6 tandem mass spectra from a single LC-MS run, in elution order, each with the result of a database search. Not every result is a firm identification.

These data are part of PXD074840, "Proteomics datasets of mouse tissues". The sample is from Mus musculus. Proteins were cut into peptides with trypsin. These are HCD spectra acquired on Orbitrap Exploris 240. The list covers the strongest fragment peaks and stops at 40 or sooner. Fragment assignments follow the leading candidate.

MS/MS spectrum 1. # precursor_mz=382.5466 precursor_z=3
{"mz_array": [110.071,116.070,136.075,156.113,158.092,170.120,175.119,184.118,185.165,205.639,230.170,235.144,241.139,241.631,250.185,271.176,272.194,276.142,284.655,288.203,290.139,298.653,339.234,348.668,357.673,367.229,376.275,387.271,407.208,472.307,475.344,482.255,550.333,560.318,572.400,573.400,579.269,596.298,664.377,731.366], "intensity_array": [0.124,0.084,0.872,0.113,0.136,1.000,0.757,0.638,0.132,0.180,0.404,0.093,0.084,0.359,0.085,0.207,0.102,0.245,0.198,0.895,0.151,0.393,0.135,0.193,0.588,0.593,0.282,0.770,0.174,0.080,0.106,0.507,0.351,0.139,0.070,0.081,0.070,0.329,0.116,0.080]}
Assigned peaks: 175.119 (y1), 288.203 (y2), 387.271 (y3), 550.333 (y4), 664.377 (y5), 367.229 (b1), 184.118 (b1²⁺), 482.255 (b2), 241.631 (b2²⁺), 596.298 (b3), 298.653 (b3²⁺), 158.092 (y1-NH3), 271.176 (y2-NH3), 579.269 (b3-NH3), 290.139 (b3-NH3²⁺), 339.234 (a1), 110.071 (imm(H)), 136.075 (imm(Y)), 230.170 (cleaved tag)
Interpretation: [TMT6plex]-HDNYVIR
Estimated probability: 0.99

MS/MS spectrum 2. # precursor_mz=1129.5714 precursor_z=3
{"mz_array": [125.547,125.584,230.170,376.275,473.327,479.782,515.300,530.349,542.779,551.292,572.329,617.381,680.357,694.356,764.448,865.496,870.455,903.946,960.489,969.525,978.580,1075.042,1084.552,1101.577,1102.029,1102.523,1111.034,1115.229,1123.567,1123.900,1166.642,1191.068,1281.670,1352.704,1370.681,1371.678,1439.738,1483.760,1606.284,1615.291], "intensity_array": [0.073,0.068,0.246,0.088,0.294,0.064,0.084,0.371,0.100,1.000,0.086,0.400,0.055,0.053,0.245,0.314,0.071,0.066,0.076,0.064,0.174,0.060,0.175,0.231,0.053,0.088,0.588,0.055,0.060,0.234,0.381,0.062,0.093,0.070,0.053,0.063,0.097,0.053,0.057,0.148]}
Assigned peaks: 376.275 (y1), 473.327 (y2), 530.349 (y3), 617.381 (y4), 764.448 (y5), 865.496 (y6), 978.580 (y7), 1166.642 (y9), 1281.670 (y10), 1352.704 (y11), 1439.738 (y12), 1101.577 (b9), 551.292 (b9²⁺), 694.356 (b12²⁺), 1111.034 (b20²⁺), 572.329 (b4-NH3), 870.455 (b7-NH3), 969.525 (b8-NH3), 1084.552 (b9-NH3), 542.779 (b9-NH3²⁺), 1370.681 (b12-NH3), 1483.760 (b13-NH3), 1102.029 (b20-H2O²⁺), 1102.523 (b20-NH3²⁺), 1123.567 (p-H2O³⁺), 1123.900 (p-NH3³⁺), 230.170 (cleaved tag), 1371.678 (b12-NH3 13C)
Interpretation: RYRLPSNVDQSALSC[Carbamidomethyl]SLSADGMLTFSGPK[TMT6plex]
Estimated probability: 0.90

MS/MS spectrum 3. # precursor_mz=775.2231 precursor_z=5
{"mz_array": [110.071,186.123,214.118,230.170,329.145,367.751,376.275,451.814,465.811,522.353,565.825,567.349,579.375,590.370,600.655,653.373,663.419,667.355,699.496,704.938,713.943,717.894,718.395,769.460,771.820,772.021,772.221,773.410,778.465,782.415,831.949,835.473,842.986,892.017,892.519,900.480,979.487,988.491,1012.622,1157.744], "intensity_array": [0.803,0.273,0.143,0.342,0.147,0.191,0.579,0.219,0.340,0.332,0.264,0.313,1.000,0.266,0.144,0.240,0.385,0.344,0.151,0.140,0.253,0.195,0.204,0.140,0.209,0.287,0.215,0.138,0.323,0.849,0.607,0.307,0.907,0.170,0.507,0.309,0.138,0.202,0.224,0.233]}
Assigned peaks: 376.275 (y1), 590.370 (y3), 567.349 (y6²⁺), 653.373 (y8²⁺), 717.894 (y9²⁺), 782.415 (y10²⁺), 831.949 (y11²⁺), 988.491 (y13²⁺), 367.751 (b2²⁺), 465.811 (b4²⁺), 522.353 (b5²⁺), 1157.744 (b6), 579.375 (b6²⁺), 663.419 (b8²⁺), 713.943 (b9²⁺), 778.465 (b10²⁺), 842.986 (b11²⁺), 892.519 (b12²⁺), 773.410 (y10-H2O²⁺), 979.487 (y13-H2O²⁺), 704.938 (b9-H2O²⁺), 769.460 (b10-H2O²⁺), 771.820 (p-NH3⁵⁺), 110.071 (imm(H)), 230.170 (cleaved tag), 718.395 (y9²⁺ 13C), 772.021 (p-NH3⁵⁺ 13C), 772.221 (p-NH3⁵⁺ 13C2)
Interpretation: [TMT6plex]-K[TMT6plex]FPVLNPATEEVIC[Carbamidomethyl]H[Oxidation]VEEGDK[TMT6plex]ADVDK[TMT6plex]
Estimated probability: 0.70

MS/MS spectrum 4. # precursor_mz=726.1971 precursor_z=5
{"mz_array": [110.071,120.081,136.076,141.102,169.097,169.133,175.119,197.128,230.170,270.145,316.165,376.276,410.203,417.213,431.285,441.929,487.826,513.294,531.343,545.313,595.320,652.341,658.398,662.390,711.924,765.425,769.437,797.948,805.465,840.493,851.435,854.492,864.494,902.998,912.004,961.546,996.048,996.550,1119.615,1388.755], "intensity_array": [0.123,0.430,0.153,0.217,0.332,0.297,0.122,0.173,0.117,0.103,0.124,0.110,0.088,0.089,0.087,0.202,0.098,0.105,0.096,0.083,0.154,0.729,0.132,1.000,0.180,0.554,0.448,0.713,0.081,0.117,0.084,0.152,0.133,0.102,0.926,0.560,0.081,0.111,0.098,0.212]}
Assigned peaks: 175.119 (y1), 595.320 (y5), 652.341 (y6), 765.425 (y7), 864.494 (y8), 961.546 (y9), 1119.615 (y11), 1388.755 (y14), 431.285 (b5²⁺), 487.826 (b6²⁺), 531.343 (b7²⁺), 662.390 (b9²⁺), 441.929 (b9³⁺), 711.924 (b10²⁺), 769.437 (b11²⁺), 513.294 (b11³⁺), 797.948 (b12²⁺), 854.492 (b13²⁺), 912.004 (b14²⁺), 996.048 (b16²⁺), 141.102 (internal PA-CO), 169.097 (internal PA), 169.133 (internal PV-CO), 197.128 (internal PV), 270.145 (internal TPA), 316.165 (internal PAF), 417.213 (internal PAFT), 110.071 (imm(H)), 120.081 (imm(F)), 136.076 (imm(Y)), 230.170 (cleaved tag), 996.550 (b16²⁺ 13C)
Interpretation: [TMT6plex]-KRPIHLSFDVDGLDPAFTPATGTPVLGGLSYR
Estimated probability: 0.95

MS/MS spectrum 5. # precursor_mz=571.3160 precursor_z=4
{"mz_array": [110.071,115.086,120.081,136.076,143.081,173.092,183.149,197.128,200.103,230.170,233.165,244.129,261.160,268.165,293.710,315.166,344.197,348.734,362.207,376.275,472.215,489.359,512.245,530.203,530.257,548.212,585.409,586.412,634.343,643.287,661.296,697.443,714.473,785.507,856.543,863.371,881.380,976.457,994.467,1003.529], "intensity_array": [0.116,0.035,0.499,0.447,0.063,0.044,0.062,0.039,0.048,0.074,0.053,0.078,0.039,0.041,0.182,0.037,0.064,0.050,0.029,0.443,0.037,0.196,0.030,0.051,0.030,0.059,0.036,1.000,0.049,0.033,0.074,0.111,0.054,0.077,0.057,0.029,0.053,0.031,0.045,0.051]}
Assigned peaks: 376.275 (y1), 489.359 (y2), 586.412 (y3), 293.710 (y3²⁺), 714.473 (y4), 785.507 (y5), 856.543 (y6), 548.212 (b7), 661.296 (b8), 881.380 (b10), 994.467 (b11), 697.443 (y4-NH3), 530.203 (b7-H2O), 643.287 (b8-H2O), 863.371 (b10-H2O), 976.457 (b11-H2O), 115.086 (internal AA-CO), 143.081 (internal AA), 173.092 (internal TA), 200.103 (internal AQ), 233.165 (internal LF-CO), 244.129 (internal TAA), 261.160 (internal LF), 315.166 (internal TAAA), 344.197 (internal FLT-H2O), 362.207 (internal FLT), 120.081 (imm(F)), 136.076 (imm(Y)), 230.170 (cleaved tag)
Interpretation: MGGSSGALYGLFLTAAAQPLK[TMT6plex]
Estimated probability: 0.99

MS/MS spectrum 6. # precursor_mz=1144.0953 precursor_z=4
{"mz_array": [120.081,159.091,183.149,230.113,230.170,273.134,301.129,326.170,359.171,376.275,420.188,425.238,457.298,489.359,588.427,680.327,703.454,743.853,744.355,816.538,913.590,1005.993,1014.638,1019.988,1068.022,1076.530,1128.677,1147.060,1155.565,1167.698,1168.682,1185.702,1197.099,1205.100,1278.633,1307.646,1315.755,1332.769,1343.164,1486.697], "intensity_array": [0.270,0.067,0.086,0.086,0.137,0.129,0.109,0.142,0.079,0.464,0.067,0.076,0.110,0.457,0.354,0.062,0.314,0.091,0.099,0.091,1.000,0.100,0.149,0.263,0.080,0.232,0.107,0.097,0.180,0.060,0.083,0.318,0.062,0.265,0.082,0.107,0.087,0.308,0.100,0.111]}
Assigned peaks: 376.275 (y1), 489.359 (y2), 588.427 (y3), 703.454 (y4), 816.538 (y5), 913.590 (y6), 457.298 (y6²⁺), 1014.638 (y7), 1128.677 (y8), 1185.702 (y9), 1332.769 (y10), 301.129 (b2), 1486.697 (b10), 743.853 (b10²⁺), 1019.988 (b15²⁺), 680.327 (b15³⁺), 1076.530 (b16²⁺), 1155.565 (b18²⁺), 1205.100 (b19²⁺), 1278.633 (b20²⁺), 1167.698 (y9-H2O), 1168.682 (y9-NH3), 1068.022 (b16-NH3²⁺), 1147.060 (b18-NH3²⁺), 273.134 (a2), 230.113 (internal GAT), 326.170 (internal PLD), 420.188 (internal FGNT), 425.238 (internal PLDV), 120.081 (imm(F)), 159.091 (imm(W)), 230.170 (cleaved tag), 744.355 (b10²⁺ 13C)
Interpretation: NWYQGDNHNK[TMT6plex]PMNPLITGVFGATAGAASVFGNTPLDVIK[TMT6plex]
Estimated probability: 0.90